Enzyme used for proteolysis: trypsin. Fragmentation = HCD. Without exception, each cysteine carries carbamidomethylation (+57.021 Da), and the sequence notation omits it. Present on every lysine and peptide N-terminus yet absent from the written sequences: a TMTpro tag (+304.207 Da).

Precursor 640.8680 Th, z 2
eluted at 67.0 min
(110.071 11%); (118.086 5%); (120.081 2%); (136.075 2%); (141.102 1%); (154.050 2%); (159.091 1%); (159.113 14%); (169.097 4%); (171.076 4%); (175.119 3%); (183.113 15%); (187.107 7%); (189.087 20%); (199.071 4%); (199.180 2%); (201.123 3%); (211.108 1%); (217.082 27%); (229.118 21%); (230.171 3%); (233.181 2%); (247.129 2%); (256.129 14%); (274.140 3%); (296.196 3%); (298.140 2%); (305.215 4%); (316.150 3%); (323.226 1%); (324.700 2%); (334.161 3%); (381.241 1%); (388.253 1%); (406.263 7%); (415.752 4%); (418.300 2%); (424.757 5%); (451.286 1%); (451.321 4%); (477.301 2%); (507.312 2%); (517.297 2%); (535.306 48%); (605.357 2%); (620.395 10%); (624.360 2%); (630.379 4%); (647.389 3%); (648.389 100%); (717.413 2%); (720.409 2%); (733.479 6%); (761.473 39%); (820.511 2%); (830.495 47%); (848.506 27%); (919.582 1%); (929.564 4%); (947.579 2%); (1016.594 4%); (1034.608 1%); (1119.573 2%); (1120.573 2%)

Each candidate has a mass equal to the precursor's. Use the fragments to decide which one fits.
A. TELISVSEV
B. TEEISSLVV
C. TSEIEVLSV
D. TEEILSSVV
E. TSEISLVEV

Candidate A, TELISVSEV.

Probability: 0.99
Interpreted peaks:
| m/z | ion |
|---|---|
| 648.389 | b3 |
| 535.306 | b2 |
| 830.495 | b5-18 |
| 761.473 | b4 |
| 217.082 | SE internal |
| 848.506 | b5 |
| 229.118 | y2-18 |
| 189.087 | SE-28 internal |
| 183.113 | IS-18 internal |
| 256.129 | SVS-18 internal |
| 159.113 | SV-28 internal |
| 620.395 | a3 |
| 187.107 | SV internal |
| 406.263 | b1 |
| 733.479 | a4 |
| 118.086 | y1 |
| 305.215 | tag ion |
| 1016.594 | b7-18 |
| 929.564 | b6-18 |
| 630.379 | b3-18 |
| 169.097 | SV-18 internal |
| 199.071 | SE-18 internal |
| 274.140 | SVS internal |
| 316.150 | y3-18 |
| 334.161 | y3 |
| 201.123 | IS internal |
| 507.312 | a2 |
| 820.511 | a5 |
| 947.579 | b6 |
| 247.129 | y2 |
| 517.297 | b2-18 |
| 919.582 | a6 |
| 1034.608 | b7 |